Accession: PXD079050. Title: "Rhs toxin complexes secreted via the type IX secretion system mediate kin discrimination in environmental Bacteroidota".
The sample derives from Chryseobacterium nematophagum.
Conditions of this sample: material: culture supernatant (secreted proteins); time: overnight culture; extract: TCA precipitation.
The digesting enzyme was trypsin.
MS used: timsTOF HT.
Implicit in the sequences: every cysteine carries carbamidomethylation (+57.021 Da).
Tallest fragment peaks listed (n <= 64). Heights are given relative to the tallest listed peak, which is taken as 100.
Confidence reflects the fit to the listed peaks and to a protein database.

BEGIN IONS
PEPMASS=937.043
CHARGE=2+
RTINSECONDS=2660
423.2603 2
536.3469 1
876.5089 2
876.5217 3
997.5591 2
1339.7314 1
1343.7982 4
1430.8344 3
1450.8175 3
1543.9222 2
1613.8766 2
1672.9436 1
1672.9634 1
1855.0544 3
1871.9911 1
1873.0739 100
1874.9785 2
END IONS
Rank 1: LSELSPEKLPSGVIYIK
P(correct): 0.99
Alternative assignments: none found
Mods: none
Calculated monoisotopic mass: 1872.0608 Da
Share of listed intensity explained: 92%
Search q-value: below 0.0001
Stretches of unproven order: L1-S2, P6-L9, P10-V13, I16-K17
Peak labels:
m/z 423.2603: y3
m/z 536.3469: y4
m/z 876.5217: y8
m/z 1343.7982: y12
m/z 1430.8344: y13
m/z 1543.9222: y14
m/z 1672.9436: y15
m/z 997.5591: b9
m/z 1450.8175: b14
m/z 1613.8766: b15
m/z 1873.0739: p